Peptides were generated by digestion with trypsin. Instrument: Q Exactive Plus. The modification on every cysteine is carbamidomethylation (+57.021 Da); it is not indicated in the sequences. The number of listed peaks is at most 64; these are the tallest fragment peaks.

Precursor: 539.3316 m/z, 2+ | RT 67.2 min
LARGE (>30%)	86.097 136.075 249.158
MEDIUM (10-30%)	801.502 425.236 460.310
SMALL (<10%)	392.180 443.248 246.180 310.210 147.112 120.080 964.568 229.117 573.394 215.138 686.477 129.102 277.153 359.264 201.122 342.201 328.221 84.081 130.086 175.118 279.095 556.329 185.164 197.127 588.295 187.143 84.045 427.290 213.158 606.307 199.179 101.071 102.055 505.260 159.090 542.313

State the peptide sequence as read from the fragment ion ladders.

Charge 2+ and m/z 539.3316 put the neutral mass of the precursor at 1076.649 Da.

For the y series, read from the C-terminus and start from water plus a proton (19.018):
y1 147.112: +128.094 = K
y2 246.180: +99.068 = V
y3 359.264: +113.084 = L/I
y4 460.310: +101.046 = T
y5 573.394: +113.084 = L/I
y6 686.477: +113.083 = L/I
y7 801.502: +115.025 = D
y8 964.568: +163.066 = Y
Mass difference, last y ion to MH+: 113.09 = L/I

The b series is read from the N-terminus and starts from a proton (1.007):
b2 277.153: +276.146 = a mass that would fit L/I + Y
b3 392.180: +115.027 = D
b4 505.260: +113.080 = L/I

The matched peptide reads LYDILTLVK and has a calculated mass of 1076.648 Da. The ladders do not distinguish L from I.

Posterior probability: 0.99
Labelled peaks:
  84.081 Imm-K-NH3
  86.097 Imm-L/I
  129.102 y1-H2O
  130.086 y1-NH3
  136.075 Imm-Y
  147.112 y1
  185.164 int(LV-CO)
  187.143 int(LT-CO)
  197.127 int(LT-H2O)
  201.122 int(DI-CO)
  213.158 int(LV)
  215.138 int(LT)
  229.117 int(DI)
  246.180 y2
  249.158 a2
  277.153 b2
  279.095 int(YD)
  310.210 int(ILT-H2O)
  328.221 int(ILT)
  342.201 int(DIL)
  359.264 y3
  392.180 b3
  427.290 int(LTLV)
  443.248 int(DILT)
  460.310 y4
  505.260 b4
  573.394 y5
  686.477 y6
  801.502 y7
  964.568 y8